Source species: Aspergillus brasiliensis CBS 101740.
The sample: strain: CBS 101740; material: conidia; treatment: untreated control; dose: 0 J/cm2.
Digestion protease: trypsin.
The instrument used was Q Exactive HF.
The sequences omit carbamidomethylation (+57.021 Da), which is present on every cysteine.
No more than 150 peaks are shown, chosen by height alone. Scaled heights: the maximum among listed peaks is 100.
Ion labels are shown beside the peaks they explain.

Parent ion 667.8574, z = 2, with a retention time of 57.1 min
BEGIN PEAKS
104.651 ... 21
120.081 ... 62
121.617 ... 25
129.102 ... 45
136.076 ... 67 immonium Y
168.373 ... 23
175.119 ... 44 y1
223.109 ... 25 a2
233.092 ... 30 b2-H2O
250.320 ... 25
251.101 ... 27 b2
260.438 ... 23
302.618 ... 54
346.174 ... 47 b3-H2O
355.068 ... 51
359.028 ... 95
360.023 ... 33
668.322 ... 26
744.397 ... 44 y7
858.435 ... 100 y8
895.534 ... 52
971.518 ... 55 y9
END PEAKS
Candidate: YSLLNGDNGIIR
Posterior probability: 0.90
Order not shown by the fragments: Y1-S2, G6-I11